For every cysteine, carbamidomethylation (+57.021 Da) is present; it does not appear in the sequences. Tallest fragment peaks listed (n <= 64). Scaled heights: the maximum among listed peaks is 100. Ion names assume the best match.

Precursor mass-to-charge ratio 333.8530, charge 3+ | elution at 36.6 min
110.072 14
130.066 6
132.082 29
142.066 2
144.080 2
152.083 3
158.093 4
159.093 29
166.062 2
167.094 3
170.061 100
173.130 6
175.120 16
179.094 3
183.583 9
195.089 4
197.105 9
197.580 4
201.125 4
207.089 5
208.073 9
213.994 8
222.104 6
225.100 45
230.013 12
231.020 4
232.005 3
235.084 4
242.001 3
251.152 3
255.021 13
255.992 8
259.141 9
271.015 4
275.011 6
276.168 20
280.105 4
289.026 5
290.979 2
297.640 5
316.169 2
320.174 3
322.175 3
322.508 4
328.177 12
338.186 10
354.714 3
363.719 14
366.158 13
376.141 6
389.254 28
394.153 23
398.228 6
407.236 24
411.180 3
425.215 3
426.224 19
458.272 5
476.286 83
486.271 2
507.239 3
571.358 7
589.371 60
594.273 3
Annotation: 175.12 -> y1 +R, 276.17 -> y2 +T, 389.25 -> y3 +L, 476.29 -> y4 +S, 589.37 -> y5 +L, 363.72 -> y6²⁺ +H, 407.24 -> y7²⁺ +S, 411.18 -> b3 +WSH, 158.09 -> y1-NH3, 259.14 -> y2-NH3, 458.27 -> y4-H2O, 571.36 -> y5-H2O, 354.71 -> y6-H2O²⁺, 398.23 -> y7-H2O²⁺, 328.18 -> p-NH3³⁺, 173.13 -> internal LS-CO, 197.11 -> internal SH-CO, 201.13 -> internal LS, 207.09 -> internal SH-H2O, 225.10 -> internal SH, 251.15 -> internal HL, 320.17 -> internal SHL-H2O, 338.19 -> internal SHL, 425.22 -> internal SHLS, 110.07 -> immonium H, 159.09 -> immonium W
Suggested sequence: WSHLSLTR (very high)
Modifications: none
Monoisotopic mass: 998.5298 Da
Intensity explained: 55%
Bonds covered: 7 of 7
Order not shown by the fragments: none

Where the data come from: The origin of the sample is Homo sapiens. Digestion of the proteins employed trypsin. Fragmentation type: HCD.